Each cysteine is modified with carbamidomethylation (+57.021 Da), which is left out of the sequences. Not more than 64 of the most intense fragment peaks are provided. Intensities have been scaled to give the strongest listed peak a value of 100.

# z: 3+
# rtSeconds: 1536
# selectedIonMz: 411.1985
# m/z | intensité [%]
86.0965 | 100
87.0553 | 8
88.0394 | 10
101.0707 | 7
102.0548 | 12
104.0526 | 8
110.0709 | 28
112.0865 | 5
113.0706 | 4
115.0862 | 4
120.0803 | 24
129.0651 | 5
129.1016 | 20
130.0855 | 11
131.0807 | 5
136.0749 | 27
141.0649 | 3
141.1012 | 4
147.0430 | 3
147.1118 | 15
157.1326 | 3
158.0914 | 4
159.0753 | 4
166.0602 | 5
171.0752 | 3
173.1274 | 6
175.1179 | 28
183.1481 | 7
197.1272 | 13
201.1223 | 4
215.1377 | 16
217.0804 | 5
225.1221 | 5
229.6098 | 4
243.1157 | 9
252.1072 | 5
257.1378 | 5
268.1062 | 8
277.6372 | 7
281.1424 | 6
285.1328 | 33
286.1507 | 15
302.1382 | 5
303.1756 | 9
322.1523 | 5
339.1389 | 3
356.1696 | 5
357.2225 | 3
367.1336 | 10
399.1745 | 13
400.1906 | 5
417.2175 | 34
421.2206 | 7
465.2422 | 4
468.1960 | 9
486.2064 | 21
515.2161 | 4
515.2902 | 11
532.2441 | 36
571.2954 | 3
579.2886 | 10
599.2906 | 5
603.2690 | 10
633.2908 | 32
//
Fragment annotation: 86.0965 (immonium L/I), 87.0553 (immonium N), 88.0394 (immonium D), 101.0707 (immonium Q), 110.0709 (immonium H), 112.0865 (immonium R-NH3), 120.0803 (immonium F), 158.0914 (y1-NH3), 173.1274 (SL-CO internal), 175.1179 (y1), 197.1272 (LT-H2O internal), 201.1223 (SL internal), 215.1377 (LT internal), 217.0804 (TD internal), 252.1072 (HN internal), 257.1378 (a2), 285.1328 (b2), 286.1507 (y2-NH3), 303.1756 (y2), 339.1389 (HNS internal), 399.1745 (b3), 400.1906 (y3-NH3), 417.2175 (y3), 468.1960 (b4-H2O), 486.2064 (b4), 515.2161 (y4-NH3), 532.2441 (y4), 571.2954 (a5), 599.2906 (b5), 633.2908 (y5)
ID: FHNSLTDNQR (99%)
Chemical formula: C51H78N18O18
Monoisotopic mass: 1230.5741 Da
Precursor error: -0.4 ppm
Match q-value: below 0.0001
From protein: Sarcosine dehydrogenase, mitochondrial (SARDH, A0A671WXX2)
Protein positions: 442-451
Taxon: Sparus aurata
Measured neutral mass: 1230.574 Da

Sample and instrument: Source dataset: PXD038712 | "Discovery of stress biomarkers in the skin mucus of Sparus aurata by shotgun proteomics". The material is from Sparus aurata. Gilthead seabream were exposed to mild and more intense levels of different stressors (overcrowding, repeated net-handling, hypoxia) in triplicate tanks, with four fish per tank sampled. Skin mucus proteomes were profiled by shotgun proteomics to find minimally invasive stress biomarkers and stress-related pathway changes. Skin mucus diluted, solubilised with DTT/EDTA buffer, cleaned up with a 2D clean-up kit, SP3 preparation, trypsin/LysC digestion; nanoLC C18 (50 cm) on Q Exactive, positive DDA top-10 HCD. Recorded for this sample: material: skin mucus; treatment: hypoxia. The digest was prepared with trypsin. Run on Q Exactive.